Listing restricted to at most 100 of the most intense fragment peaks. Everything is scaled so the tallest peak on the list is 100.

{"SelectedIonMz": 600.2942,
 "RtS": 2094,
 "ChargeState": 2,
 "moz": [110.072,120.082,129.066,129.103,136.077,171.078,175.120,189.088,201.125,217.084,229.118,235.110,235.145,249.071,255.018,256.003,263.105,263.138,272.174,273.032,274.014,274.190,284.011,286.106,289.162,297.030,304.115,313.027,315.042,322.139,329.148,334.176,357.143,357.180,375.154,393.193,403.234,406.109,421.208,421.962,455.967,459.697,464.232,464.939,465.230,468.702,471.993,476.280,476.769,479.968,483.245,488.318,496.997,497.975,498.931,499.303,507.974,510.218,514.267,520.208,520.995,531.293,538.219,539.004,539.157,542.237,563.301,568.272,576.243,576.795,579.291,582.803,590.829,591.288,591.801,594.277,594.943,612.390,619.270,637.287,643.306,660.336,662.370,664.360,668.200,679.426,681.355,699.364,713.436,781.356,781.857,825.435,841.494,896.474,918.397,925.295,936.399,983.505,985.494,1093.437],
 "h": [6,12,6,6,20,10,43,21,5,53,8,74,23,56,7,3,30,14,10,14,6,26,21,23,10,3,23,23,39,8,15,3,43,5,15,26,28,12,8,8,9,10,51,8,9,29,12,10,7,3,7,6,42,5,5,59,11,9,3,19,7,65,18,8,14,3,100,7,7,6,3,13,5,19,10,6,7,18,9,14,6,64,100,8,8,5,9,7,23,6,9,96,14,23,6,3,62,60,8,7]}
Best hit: TDSAYVVASMR
Estimated probability: 99%
Mods: none
Formula: C50H82N14O18S
Theoretical neutral mass: 1198.5652 Da
Error: +7.2 ppm
Explained intensity: 43%
Backbone bonds with an ion: 8 of 10
From protein: Phosphoenolpyruvate carboxykinase [GTP], mitochondrial (PCK2, Q16822)
Protein positions: 179-189
Species: Homo sapiens
Measured neutral mass: 1198.574 Da
Labelled peaks: 136.077 (imm. Y), 175.120 (y_1), 189.088 (a_2), 217.084 (b_2), 235.110 (AY internal), 286.106 (b_3-H2O), 304.115 (b_3), 334.176 (AYV internal), 357.143 (b_4-H2O), 375.154 (b_4), 393.193 (y_3), 464.232 (y_4), 520.208 (b_5-H2O), 538.219 (b_5), 563.301 (y_5), 591.288 (precursor-H2O++), 637.287 (b_6), 662.370 (y_6), 825.435 (y_7), 896.474 (y_8), 983.505 (y_9)

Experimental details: The sample originates from Homo sapiens. How were the ions fragmented? By HCD.